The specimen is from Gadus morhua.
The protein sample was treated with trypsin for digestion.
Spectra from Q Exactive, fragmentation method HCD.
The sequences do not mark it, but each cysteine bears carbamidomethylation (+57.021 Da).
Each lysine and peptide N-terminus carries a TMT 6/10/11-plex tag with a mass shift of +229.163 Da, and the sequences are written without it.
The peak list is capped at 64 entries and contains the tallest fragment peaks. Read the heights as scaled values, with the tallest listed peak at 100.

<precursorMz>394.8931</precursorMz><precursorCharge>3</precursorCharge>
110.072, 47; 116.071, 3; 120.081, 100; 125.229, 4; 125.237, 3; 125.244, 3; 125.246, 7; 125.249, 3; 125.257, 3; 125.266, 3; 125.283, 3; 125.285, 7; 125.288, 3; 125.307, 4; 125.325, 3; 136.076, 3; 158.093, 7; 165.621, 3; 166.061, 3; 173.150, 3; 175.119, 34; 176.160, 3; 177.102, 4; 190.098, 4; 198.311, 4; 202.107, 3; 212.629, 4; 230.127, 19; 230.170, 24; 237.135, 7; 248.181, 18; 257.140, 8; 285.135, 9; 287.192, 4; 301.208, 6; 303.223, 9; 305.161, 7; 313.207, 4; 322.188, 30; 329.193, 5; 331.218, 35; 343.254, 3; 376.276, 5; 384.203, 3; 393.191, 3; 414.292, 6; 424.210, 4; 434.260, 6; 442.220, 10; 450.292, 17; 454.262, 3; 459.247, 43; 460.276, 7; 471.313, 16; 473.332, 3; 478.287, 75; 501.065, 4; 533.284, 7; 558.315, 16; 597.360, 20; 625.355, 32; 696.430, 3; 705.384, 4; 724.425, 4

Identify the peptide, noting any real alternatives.
#1 TFFVHFR (0.99)

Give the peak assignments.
{"110.072": "H immonium", "120.081": "F immonium", "158.093": "y1-NH3", "175.119": "y1", "230.127": "y3^2", "230.170": "tag ion", "237.135": "internal-VH", "257.140": "internal-HF-CO", "285.135": "internal-HF", "303.223": "a1", "305.161": "y2-NH3", "322.188": "y2", "331.218": "b1", "384.203": "internal-FVH", "442.220": "y3-NH3", "450.292": "a2", "459.247": "y3", "460.276": "b2-H2O", "478.287": "b2", "558.315": "y4", "597.360": "a3", "625.355": "b3", "696.430": "a4", "705.384": "y5", "724.425": "b4"}

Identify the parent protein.
Alpha-mannosidase (man2b2, A0A8C5B1E4), residues 1026 to 1032.

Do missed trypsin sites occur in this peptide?
Missed sites: 0.